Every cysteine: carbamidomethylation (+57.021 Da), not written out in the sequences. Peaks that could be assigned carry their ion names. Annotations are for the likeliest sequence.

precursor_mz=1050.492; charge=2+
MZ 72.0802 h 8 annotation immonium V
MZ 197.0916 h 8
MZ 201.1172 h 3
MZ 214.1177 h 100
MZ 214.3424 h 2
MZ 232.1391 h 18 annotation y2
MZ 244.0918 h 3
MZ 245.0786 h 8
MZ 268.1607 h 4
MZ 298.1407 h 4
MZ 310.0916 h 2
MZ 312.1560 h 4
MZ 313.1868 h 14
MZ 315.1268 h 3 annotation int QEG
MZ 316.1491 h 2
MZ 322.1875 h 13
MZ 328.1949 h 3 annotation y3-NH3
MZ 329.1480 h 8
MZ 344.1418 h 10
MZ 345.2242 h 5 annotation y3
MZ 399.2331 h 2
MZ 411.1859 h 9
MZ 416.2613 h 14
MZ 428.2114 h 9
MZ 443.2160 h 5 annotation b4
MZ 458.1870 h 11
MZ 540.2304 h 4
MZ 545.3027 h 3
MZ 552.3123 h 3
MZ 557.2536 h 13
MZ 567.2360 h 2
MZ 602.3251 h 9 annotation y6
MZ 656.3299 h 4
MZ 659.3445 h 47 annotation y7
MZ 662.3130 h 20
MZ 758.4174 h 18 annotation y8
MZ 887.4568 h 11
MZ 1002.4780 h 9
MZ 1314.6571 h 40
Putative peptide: IEEAGSEQEGSPQVGAEGLGR (confidence 90%)
Mods: none | Monoisotopic mass: 2098.9767 Da | Intensity explained: 25% | Backbone bonds with an ion: 6 of 20 | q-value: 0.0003 | Protein match: KN motif and ankyrin repeat domain-containing protein 4 (KANK4, A0A8P0NPX6) | Protein positions: 668-688 | Order taken from the database: I1-A4, G5-Q13, A16-G18, G20-R21

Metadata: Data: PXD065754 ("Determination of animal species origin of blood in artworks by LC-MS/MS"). Tryptic digestion (2 h, 25 °C, 50 mM NH4HCO3), C18 cleanup, dried; nanoLC on PepMap C18 trap and analytical column, formic acid water/acetonitrile gradient, ESI-Q-TOF MS/MS in positive mode, data-dependent top-10 fragmentation. Experimental condition: extract: tryptic peptide digest. The digesting enzyme was trypsin. The experiment used timsTOF HT as its mass spectrometer.